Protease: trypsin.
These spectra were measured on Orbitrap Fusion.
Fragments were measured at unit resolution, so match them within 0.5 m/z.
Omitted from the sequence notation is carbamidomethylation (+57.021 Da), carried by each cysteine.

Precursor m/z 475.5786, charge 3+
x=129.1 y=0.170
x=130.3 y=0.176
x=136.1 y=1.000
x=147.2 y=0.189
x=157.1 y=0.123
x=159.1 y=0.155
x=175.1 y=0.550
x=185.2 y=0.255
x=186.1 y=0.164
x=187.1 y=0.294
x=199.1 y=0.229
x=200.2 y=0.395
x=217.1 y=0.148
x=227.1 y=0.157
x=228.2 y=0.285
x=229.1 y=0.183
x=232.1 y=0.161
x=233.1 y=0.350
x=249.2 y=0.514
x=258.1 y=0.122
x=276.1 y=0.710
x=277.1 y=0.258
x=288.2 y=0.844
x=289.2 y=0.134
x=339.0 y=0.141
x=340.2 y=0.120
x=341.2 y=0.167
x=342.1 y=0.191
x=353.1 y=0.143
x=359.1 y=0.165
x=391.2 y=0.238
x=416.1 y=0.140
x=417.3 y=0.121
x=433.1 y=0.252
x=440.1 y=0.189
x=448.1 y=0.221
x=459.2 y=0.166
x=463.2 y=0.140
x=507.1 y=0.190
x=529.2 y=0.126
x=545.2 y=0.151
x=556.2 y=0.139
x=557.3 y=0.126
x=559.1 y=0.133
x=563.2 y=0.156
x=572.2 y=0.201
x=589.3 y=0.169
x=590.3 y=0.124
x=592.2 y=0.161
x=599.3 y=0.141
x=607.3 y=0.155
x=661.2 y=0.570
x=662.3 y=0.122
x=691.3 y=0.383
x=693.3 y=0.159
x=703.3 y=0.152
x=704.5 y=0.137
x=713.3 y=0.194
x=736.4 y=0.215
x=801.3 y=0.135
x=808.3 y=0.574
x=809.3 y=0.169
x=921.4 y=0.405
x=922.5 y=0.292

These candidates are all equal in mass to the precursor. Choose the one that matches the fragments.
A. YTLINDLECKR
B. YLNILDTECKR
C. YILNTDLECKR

Select B (YLNILDTECKR). Count of matched b and y ions: 5 for A, 9 for B and 7 for C.

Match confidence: near certain
Peak labels:
* 175.1 = y_1
* 463.2 = y_3
* 592.2 = y_4
* 693.3 = y_5
* 808.3 = y_6
* 921.4 = y_7
* 391.2 = b_3
* 157.1 = y_1-H2O
* 599.3 = b_5-H2O
* 249.2 = a_2
* 232.1 = y_3++ or y_5+++
* 136.1 = Y immonium
* 809.3 = y_6 M+1
* 922.5 = y_7 M+1